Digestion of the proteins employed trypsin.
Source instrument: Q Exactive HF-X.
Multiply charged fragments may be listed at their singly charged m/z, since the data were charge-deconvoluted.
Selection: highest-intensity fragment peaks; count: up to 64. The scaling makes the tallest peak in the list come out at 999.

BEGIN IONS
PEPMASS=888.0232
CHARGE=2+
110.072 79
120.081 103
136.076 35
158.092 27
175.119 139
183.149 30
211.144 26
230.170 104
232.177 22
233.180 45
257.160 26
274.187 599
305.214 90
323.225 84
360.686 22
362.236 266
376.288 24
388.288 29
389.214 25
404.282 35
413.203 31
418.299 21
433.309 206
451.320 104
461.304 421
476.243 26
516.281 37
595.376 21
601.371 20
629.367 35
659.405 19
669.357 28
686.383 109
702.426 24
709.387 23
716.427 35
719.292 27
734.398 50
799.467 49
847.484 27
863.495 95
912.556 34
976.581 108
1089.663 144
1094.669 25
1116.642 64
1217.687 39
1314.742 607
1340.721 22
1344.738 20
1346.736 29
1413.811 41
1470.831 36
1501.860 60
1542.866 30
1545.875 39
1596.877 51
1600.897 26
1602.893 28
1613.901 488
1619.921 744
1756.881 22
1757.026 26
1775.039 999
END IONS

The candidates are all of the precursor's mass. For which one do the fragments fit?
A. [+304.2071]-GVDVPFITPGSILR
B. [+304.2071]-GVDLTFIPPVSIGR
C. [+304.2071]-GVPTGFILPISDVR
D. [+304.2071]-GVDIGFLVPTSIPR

Choose C, [+304.2071]-GVPTGFILPISDVR.

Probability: 0.99
Annotation: y1 +R 175.12; y2 +V 274.19; y3 +D 389.21; y4 +S 476.24; y6 +PI 686.38; y7 +L 799.47; y8 +I 912.56; y10 +GF 1116.64; y11 +T 1217.69; y12 +P 1314.74; y13 +V 1413.81; b1 +[+304.2071]-G 362.24; b2 +V 461.30; b4 +PT 659.41; b5 +G 716.43; b6 +F 863.50; b7 +I 976.58; b8 +L 1089.66; b12 1501.86; y1-NH3 158.09; y2-NH3 257.16; y6-NH3 669.36; a2 433.31; prec 1775.04; internal LP-CO 183.15; internal LP 211.14; internal PISD 413.20; internal PTGFI 516.28; internal PTGFIL 629.37; F immonium 120.08; intact tag 305.21